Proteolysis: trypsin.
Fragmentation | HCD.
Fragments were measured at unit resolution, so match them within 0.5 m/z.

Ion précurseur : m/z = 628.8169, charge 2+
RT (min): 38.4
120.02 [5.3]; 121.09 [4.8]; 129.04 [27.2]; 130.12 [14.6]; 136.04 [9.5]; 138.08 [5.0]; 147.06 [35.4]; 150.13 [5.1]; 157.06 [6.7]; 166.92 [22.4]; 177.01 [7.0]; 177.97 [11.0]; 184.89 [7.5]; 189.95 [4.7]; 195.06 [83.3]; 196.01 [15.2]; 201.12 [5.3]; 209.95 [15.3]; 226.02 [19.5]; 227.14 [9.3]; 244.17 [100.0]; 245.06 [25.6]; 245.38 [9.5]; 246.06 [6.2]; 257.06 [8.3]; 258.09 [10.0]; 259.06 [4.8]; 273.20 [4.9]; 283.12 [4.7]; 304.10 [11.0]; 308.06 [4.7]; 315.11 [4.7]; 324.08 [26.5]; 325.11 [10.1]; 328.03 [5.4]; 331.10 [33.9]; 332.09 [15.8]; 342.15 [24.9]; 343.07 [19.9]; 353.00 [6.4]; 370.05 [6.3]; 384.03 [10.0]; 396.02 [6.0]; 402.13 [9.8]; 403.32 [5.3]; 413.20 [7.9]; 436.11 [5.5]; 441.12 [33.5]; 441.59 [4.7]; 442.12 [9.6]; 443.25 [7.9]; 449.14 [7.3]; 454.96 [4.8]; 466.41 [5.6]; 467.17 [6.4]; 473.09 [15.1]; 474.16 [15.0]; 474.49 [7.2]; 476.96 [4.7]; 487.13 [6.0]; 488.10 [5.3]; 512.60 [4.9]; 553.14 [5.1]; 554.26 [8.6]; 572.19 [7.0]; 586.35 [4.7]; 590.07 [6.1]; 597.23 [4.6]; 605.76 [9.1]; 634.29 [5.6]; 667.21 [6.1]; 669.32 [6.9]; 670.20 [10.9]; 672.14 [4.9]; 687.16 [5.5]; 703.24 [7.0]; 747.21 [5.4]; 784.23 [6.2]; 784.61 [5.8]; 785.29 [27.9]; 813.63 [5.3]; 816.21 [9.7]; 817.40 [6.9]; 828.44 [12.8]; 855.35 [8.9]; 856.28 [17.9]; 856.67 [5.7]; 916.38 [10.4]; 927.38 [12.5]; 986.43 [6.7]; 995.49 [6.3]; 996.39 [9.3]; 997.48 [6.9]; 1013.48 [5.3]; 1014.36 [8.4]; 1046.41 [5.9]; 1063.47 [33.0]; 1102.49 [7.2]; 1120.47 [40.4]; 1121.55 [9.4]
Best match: HGFVLDDAASPK [almost certain]
Calculated monoisotopic mass: 1255.6197 Da | Share of listed intensity explained: 42% | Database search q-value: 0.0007 | Measured neutral mass: 1255.619 Da | Peptide ends: one end was not made by the enzyme | Order taken from the database: H1-G2
Peak assignments: [(147.06, "y1"), (244.17, "y2"), (331.10, "y3"), (402.13, "y4"), (473.09, "y5"), (703.24, "y7"), (195.06, "b2"), (342.15, "b3"), (441.12, "b4"), (554.26, "b5"), (669.32, "b6"), (784.23, "b7"), (855.35, "b8"), (1013.48, "b10"), (129.04, "y1-H2O"), (226.02, "y2-H2O"), (1102.49, "y11-NH3"), (177.01, "b2-H2O"), (324.08, "b3-H2O"), (995.49, "b10-H2O"), (166.92, "a2"), (413.20, "a4"), (120.02, "Imm-F")]